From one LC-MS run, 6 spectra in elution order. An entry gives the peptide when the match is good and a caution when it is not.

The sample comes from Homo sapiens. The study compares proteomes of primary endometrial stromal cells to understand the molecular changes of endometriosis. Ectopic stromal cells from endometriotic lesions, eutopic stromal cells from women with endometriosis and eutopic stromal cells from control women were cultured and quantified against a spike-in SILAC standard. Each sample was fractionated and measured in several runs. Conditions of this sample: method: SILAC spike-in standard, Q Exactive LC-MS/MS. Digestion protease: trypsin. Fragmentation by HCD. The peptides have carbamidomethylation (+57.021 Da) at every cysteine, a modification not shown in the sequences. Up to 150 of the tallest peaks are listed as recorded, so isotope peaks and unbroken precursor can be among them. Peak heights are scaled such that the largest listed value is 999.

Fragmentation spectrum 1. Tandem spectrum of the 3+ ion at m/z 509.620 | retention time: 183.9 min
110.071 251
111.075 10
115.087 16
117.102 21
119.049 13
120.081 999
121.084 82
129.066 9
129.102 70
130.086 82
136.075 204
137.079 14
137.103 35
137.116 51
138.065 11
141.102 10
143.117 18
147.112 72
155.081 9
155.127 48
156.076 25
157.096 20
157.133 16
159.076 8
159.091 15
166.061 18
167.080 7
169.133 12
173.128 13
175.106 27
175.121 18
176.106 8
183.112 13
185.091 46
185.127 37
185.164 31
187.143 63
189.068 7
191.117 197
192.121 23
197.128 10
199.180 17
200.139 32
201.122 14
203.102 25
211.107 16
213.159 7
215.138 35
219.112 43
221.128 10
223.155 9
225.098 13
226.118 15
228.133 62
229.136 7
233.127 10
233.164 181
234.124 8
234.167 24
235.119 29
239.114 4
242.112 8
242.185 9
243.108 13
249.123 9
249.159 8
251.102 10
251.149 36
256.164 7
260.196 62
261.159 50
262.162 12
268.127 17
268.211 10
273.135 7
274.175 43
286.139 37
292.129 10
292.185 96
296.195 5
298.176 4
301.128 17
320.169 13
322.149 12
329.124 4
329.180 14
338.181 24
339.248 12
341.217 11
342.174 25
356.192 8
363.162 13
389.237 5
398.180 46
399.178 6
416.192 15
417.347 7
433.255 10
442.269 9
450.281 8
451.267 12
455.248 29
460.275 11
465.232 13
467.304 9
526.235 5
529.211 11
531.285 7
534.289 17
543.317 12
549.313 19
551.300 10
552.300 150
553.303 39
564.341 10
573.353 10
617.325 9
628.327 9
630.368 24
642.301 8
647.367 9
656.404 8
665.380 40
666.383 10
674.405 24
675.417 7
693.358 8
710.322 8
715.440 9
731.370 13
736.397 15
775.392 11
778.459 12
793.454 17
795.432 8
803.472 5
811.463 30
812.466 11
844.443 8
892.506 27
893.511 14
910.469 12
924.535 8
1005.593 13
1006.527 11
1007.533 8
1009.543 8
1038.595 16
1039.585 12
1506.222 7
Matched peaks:
147.112 y1
260.196 y2
389.237 y3
460.275 y4
573.353 y5
674.405 y6
811.463 y7
1038.595 y9
261.159 b2
129.102 y1-H2O
130.086 y1-NH3
242.185 y2-H2O
793.454 y7-H2O
233.164 a2
157.133 internal-LA-CO
185.127 internal-LA
185.164 internal-LV-CO
187.143 internal-TL-CO
197.128 internal-TL-H2O
200.139 internal-NI-CO
213.159 internal-LV
215.138 internal-TL
223.155 internal-IH-CO
228.133 internal-NI
239.114 internal-HT
251.149 internal-IH
110.071 immonium H
120.081 immonium F
111.075 immonium H M+1
121.084 immonium F M+1
229.136 internal-NI M+1
234.167 a2 M+1
262.162 b2 M+1
812.466 y7 M+1
Proposed sequence: FLVQ[+0.9840]NIHTLAELK
Chance of being right: 0.45
Other candidates: FLVQN[+0.9840]IHTLAELK, 0.35; FLVQNIHTLAELK picked at isotope +1, 0.05

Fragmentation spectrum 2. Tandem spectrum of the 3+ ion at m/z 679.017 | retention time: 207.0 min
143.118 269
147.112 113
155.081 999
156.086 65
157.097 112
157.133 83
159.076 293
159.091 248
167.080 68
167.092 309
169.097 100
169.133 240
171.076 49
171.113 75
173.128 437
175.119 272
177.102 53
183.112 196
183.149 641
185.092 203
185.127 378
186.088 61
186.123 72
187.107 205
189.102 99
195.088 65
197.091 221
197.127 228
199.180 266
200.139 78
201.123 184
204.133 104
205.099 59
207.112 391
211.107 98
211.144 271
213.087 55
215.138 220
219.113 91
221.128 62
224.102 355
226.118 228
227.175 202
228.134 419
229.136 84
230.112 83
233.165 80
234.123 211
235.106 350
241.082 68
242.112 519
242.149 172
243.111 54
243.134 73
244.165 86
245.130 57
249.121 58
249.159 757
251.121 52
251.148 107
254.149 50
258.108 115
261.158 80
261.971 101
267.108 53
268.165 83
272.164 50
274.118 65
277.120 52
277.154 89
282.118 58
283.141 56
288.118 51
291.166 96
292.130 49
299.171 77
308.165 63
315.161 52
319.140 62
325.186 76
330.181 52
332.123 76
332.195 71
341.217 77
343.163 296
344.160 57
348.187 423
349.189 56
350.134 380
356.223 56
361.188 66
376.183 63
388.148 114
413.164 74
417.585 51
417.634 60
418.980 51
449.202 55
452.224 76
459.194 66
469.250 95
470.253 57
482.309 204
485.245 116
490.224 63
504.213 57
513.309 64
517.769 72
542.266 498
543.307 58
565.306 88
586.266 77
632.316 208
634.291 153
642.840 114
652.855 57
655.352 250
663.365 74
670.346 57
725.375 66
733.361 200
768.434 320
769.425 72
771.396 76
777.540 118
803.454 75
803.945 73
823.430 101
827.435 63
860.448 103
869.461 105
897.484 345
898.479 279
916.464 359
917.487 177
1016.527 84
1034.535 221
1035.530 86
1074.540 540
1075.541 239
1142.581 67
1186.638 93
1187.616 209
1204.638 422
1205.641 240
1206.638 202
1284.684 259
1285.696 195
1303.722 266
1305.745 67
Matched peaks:
147.112 y1
204.133 y2
291.166 y3
348.187 y4
485.245 y5
542.266 y6
655.352 y7
768.434 y8
897.484 y9
1034.535 y10
517.769 y10 2+
1204.638 y12
1303.722 y13
823.430 y16 2+
155.081 b2
242.112 b3
504.213 b5
186.123 y2-H2O
187.107 y2-NH3
330.181 y4-H2O
234.123 y5-H2O 2+
1016.527 y10-H2O
565.306 y11-H2O 2+
1186.638 y12-H2O
1187.616 y12-NH3
224.102 b3-H2O
282.118 internal-HGS
332.123 internal-SFD-H2O
343.163 internal-DVQ
350.134 internal-SFD
449.202 internal-SFDV
156.086 b2 M+1
349.189 y4 M+1
898.479 y9 M+1
1035.530 y10 M+1
1205.641 y12 M+1
1206.638 y12 M+2
Proposed sequence: GPSFDVQVGLHELLGHGSGK picked at isotope +1
Chance of being right: 0.90
Other candidates: none

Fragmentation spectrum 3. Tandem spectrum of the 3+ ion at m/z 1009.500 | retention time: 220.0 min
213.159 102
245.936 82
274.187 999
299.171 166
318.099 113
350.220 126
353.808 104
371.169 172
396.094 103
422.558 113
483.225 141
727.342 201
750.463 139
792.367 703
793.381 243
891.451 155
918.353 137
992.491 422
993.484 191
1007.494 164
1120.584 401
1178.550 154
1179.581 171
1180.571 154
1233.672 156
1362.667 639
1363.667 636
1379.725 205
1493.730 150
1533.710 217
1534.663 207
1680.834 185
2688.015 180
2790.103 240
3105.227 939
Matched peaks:
274.187 y2
792.367 y7
891.451 y8
992.491 y9
1178.550 y10
1362.667 y12
1533.710 y14
750.463 b7
1379.725 b12
213.159 internal-LV
350.220 internal-LVH
371.169 internal-QNQ
1363.667 y12 M+1
Proposed sequence: SSLVHLLCQNQVLGNPSWTVGCSVDVR picked at isotope +1
Chance of being right: 0.60
Other candidates: SSLVHLLCQNQVLGN[+0.9840]PSWTVGCSVDVR, 0.10; SSLVHLLCQN[+0.9840]QVLGNPSWTVGCSVDVR, 0.05; SSLVHLLCQNQ[+0.9840]VLGNPSWTVGCSVDVR, 0.05; something else, 0.20

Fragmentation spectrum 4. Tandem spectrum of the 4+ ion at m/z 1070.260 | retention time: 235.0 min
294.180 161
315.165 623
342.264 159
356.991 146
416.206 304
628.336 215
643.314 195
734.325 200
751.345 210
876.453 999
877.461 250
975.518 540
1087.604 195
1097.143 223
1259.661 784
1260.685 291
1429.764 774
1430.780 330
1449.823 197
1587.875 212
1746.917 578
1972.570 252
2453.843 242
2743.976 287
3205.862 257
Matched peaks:
628.336 y6
876.453 y8
975.518 y9
1259.661 y12
1429.764 y14
1587.875 y16
315.165 b3
751.345 b6
734.325 b6-NH3
877.461 y8 M+1
Proposed sequence: SNLYCLKPTICSDQDN[+0.9840]YCVTVSASAGIGNLVTFGHSLSK
Chance of being right: 0.25
Other candidates: SNLYCLKPTICSDQDNYCVTVSASAGIGNLVTFGHSLSK picked at isotope +1, 0.20; SNLYCLKPTICSDQ[+0.9840]DNYCVTVSASAGIGNLVTFGHSLSK, 0.15; something else, 0.40

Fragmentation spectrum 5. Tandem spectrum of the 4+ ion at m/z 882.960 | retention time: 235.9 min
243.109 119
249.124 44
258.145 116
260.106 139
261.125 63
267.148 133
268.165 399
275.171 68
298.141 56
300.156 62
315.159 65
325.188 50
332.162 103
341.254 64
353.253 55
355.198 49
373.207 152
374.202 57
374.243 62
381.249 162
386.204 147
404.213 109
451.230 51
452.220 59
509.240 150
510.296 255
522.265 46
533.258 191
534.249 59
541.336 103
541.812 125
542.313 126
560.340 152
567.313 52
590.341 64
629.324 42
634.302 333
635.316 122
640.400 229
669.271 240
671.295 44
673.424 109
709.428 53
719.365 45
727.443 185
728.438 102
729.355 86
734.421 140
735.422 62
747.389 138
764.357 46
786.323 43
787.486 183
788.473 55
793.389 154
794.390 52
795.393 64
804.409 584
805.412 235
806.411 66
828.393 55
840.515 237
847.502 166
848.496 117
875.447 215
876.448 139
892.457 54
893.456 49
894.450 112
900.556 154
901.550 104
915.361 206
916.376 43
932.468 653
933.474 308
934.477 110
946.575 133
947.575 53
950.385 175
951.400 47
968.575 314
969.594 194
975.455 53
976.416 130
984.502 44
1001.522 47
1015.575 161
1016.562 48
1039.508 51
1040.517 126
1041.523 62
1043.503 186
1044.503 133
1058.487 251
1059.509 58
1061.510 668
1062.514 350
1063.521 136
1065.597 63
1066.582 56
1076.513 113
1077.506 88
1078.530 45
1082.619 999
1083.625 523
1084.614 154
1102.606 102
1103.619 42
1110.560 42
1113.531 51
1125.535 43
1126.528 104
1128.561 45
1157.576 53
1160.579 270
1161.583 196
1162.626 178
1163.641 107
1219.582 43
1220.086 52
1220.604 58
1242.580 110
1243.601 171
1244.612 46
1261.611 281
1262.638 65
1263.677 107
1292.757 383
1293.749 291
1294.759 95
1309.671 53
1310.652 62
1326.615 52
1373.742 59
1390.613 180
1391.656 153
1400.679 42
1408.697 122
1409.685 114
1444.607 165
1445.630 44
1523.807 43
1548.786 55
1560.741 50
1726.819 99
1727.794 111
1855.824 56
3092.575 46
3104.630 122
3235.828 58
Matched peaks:
275.171 y2
404.213 y3
533.258 y4
634.302 y5
747.389 y6
374.202 y6 2+
804.409 y7
875.447 y8
932.468 y9
1061.510 y10
1160.579 y11
1261.611 y12
1408.697 y13
1855.824 y17
341.254 b3
541.336 b5
640.400 b6
727.443 b7
840.515 b8
968.575 b9
1082.619 b10
541.812 b10 2+
590.341 b11 2+
1292.757 b12
258.145 y2-NH3
386.204 y3-H2O
1043.503 y10-H2O
1243.601 y12-H2O
1391.656 y13-NH3
709.428 b7-H2O
1065.597 b10-NH3
243.109 internal-QN
249.124 internal-TF
268.165 internal-PVA
300.156 internal-VAE
325.188 internal-NPL
381.249 internal-LPVA
510.296 internal-PVALE
567.313 internal-PVALEG
542.313 b10 2+ M+1
805.412 y7 M+1
806.411 y7 M+2
876.448 y8 M+1
933.474 y9 M+1
934.477 y9 M+2
1044.503 y10-H2O M+1
1062.514 y10 M+1
1063.521 y10 M+2
1083.625 b10 M+1
1161.583 y11 M+1
1244.612 y12-H2O M+1
Proposed sequence: KLVAEVSLQNPLPVALEGCTFTVEGAGLTEEQK picked at isotope +1
Chance of being right: 0.90
Other candidates: none

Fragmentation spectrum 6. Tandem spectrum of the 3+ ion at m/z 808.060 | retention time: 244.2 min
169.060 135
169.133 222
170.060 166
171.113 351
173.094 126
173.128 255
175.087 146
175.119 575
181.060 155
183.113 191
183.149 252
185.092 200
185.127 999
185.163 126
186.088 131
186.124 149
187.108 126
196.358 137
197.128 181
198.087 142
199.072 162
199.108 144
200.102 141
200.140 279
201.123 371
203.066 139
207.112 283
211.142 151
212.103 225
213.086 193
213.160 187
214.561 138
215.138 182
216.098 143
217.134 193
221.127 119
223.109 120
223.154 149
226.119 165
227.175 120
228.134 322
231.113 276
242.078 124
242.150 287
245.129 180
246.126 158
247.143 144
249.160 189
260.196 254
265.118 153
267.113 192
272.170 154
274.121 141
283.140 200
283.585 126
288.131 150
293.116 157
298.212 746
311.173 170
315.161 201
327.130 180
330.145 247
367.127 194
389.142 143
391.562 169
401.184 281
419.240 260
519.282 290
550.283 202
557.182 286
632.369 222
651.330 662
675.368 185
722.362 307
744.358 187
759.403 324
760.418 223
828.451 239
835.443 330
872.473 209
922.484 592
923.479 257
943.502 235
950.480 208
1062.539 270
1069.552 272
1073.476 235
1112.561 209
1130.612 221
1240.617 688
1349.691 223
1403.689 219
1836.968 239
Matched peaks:
175.119 y1
272.170 y2
419.240 y3
550.283 y4
651.330 y5
722.362 y6
835.443 y7
922.484 y8
1069.552 y9
1240.617 y11
1403.689 y12
744.358 y13-NH3 2+
330.145 b3-NH3
401.184 b4-NH3
923.479 y8 M+1
Proposed sequence: QFAAQTVGNTYGNFSLATMFPR picked at isotope +1
Chance of being right: 0.85
Other candidates: something else, 0.15